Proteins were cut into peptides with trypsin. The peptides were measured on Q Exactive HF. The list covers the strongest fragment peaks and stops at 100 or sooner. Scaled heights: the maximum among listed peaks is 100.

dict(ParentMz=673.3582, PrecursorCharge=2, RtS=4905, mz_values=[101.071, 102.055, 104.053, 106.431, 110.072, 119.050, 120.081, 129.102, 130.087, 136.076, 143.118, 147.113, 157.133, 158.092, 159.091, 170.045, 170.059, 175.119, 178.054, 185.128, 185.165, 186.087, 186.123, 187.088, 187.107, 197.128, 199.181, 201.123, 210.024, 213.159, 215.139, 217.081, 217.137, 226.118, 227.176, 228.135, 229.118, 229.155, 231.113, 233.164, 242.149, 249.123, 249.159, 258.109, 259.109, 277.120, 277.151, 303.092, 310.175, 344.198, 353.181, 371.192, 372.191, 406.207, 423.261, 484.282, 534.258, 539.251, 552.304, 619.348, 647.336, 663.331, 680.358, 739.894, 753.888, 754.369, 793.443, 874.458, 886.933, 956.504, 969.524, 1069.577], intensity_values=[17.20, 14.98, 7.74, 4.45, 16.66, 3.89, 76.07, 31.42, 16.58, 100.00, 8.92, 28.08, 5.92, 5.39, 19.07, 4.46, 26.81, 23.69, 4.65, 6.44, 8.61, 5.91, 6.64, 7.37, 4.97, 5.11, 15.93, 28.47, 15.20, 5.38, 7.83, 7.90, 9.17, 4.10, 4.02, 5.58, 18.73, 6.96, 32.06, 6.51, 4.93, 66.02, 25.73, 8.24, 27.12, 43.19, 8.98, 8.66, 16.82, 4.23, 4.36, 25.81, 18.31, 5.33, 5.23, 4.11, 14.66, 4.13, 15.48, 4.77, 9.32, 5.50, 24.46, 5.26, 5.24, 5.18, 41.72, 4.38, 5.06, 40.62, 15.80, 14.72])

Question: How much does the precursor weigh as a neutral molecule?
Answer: The m/z less the proton mass (1.00728), all multiplied by 2, is 1344.702 Da.

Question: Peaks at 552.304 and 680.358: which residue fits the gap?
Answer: Observed 128.054, residue mass 128.059, matched to glutamine (Q).

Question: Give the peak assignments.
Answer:
m/z 147.11: y1
m/z 310.18: y2
m/z 423.26: y3
m/z 552.30: y4
m/z 680.36: y5
m/z 793.44: y6
m/z 956.50: y7
m/z 1069.58: y8
m/z 277.12: b2
m/z 129.10: y1-18
m/z 130.09: y1-17
m/z 663.33: y5-17
m/z 259.11: b2-18
m/z 372.19: b3-18
m/z 102.06: a1
m/z 249.12: a2
m/z 242.15: internal-IQ
m/z 258.11: internal-QE
m/z 353.18: internal-IQE-18
m/z 371.19: internal-IQE
m/z 534.26: internal-YIQE
m/z 101.07: Q immonium
m/z 120.08: F immonium
m/z 136.08: Y immonium

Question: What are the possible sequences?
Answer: EFLYIQELYK - very strong

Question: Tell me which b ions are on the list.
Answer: b2.